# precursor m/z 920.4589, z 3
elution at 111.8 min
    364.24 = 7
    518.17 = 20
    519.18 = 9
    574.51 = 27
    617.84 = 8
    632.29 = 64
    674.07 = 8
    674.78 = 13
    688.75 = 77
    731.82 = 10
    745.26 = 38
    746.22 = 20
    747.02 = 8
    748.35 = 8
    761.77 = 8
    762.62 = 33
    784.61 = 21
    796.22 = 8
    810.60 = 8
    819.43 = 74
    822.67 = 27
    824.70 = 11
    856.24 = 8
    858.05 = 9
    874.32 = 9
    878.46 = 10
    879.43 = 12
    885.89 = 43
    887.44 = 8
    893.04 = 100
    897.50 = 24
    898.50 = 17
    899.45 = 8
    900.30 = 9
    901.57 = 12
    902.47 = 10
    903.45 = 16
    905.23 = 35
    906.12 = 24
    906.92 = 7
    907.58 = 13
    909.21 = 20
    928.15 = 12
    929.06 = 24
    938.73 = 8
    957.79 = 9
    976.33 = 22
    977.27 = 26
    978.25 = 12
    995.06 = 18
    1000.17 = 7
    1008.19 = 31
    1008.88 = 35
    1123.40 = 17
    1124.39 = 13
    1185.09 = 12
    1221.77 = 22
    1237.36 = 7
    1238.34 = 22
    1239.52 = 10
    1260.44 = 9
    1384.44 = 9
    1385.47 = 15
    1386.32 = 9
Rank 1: (+229.16)-EQSPLLHLDLFNFAC(+57.02)PEAEGSR [high, 99%]
Modified residues: a TMT 6/10/11-plex tag on the N-terminus and carbamidomethylation on C15
Molecular formula: C119[13C]4H188N31[15N]O38S
Calculated mass: 2758.3588 Da
Error: -1.4 ppm
Bond coverage: 9 of 21
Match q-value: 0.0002
Labelled peaks: 688.75 -> b10++ | 819.43 -> b12++ | 632.29 -> b9++ | 745.26 -> y7+ | 905.23 -> y8+ | 1008.19 -> b15++ | 574.51 -> b8++ | 897.50 -> b6+ | 906.12 -> y8+ isotope | 976.33 -> y9+ | 746.22 -> y7+ isotope | 898.50 -> b6+ isotope | 1123.40 -> y10+ | 1124.39 -> y10+ isotope | 928.15 -> b14++ | 879.43 -> b6-H2O+ | 1384.44 -> y12+ | 761.77 -> b11++ | 887.44 -> y8-H2O+ | 1237.36 -> y11+

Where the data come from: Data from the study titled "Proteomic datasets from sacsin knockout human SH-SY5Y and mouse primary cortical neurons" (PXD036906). This sample is of Mus musculus origin. Proteolytic enzyme: trypsin. For these spectra the fragmentation method was CID. MS2 resolution: low (0.5 m/z tolerance).